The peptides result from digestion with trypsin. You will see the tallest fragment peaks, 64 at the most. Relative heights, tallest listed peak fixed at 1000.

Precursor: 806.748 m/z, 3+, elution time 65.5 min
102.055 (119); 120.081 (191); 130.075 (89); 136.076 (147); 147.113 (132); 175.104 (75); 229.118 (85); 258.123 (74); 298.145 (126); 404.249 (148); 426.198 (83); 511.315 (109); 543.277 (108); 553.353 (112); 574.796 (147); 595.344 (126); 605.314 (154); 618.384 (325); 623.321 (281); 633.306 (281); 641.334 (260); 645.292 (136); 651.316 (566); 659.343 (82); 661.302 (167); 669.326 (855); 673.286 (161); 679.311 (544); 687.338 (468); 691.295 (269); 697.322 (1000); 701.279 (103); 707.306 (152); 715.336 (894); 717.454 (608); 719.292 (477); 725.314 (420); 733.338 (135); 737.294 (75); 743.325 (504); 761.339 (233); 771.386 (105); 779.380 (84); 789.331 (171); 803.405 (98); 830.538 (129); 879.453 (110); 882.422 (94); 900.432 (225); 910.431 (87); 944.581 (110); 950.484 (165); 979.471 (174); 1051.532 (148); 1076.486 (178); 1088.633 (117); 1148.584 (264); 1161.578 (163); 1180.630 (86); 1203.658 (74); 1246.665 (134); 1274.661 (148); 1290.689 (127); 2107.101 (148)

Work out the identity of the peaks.
147.11 (y1 +K) | 404.25 (y4 +TGV) | 618.38 (y6 +TI) | 717.45 (y7 +V) | 830.54 (y8 +I) | 944.58 (y9 +N) | 1088.63 (y11 +GS) | 1203.66 (y12 +D) | 1290.69 (y13 +S) | 543.28 (b6) | 771.39 (b8 +VE) | 900.43 (b9 +E) | 426.20 (b5-H2O) | 882.42 (b9-H2O) | 102.06 (imm(E))

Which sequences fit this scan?
LGSADVVEEVESDGSNIVTITGVK
Chance of being right: 99%

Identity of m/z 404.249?
m/z 404.249, ion y4, the last 4 residues (TGVK), charge 1+.

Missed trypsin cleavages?
Missed cleavages: none.